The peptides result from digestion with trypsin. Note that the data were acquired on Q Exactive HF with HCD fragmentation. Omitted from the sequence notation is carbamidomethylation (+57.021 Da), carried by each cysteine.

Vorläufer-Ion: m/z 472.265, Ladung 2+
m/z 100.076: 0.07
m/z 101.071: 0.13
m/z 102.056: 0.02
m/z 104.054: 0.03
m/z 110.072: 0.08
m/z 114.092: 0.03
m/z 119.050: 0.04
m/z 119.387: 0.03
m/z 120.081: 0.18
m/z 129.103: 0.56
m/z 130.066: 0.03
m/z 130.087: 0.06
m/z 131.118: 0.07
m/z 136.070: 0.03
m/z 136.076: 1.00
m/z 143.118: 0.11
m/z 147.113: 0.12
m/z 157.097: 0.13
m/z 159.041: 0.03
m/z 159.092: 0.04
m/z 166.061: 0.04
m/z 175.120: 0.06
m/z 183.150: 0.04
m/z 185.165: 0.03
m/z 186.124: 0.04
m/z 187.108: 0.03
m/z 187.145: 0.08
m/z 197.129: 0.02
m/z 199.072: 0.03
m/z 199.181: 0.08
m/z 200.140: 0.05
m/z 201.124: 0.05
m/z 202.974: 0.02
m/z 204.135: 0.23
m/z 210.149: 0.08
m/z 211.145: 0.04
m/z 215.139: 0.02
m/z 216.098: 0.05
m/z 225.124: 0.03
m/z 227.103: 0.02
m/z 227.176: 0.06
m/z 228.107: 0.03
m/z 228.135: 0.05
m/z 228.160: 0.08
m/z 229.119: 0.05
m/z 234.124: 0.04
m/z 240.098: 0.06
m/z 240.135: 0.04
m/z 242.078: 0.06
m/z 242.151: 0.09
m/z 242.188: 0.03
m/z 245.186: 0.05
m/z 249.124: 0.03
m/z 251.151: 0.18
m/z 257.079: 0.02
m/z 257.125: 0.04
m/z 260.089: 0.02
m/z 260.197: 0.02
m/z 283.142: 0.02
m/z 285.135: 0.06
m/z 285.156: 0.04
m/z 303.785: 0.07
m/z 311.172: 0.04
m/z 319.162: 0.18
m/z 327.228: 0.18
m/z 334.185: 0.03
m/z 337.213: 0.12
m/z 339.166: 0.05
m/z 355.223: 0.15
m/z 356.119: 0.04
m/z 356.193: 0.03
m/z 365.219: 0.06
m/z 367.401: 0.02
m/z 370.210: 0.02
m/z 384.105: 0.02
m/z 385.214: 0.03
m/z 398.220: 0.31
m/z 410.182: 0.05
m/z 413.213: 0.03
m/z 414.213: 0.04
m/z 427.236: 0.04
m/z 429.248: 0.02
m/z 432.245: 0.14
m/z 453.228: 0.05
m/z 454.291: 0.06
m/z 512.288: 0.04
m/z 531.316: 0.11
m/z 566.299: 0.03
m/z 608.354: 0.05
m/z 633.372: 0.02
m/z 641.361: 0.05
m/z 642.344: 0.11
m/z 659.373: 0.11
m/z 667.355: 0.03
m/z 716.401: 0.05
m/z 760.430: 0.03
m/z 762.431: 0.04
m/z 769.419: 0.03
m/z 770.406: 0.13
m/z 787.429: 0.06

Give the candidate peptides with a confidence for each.
(carb)-IQQVLDGK (fairly high)

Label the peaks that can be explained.
mz,ion
101.071,Imm-Q
129.103,a1
130.087,y1-NH3
147.113,y1
157.097,b1
186.124,y2-H2O
187.108,y2-NH3
204.135,y2
285.156,b2
319.162,y3
356.193,int. QQV
413.213,b3
432.245,y4
512.288,b4
531.316,y5
641.361,y6-H2O
642.344,y6-NH3
659.373,y6
769.419,y7-H2O
770.406,y7-NH3
787.429,y7

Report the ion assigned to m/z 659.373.
Identity of m/z 659.373: y6 - the last 6 residues (QVLDGK), charge 1+.

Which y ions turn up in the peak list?
y1, y2, y3, y4, y5, y6 and y7.

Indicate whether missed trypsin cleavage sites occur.
It has none.

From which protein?
SH3 domain-binding glutamic acid-rich-like protein (LOC116303176, A0A6P8INB4, Actinia tenebrosa), residues 25 to 32.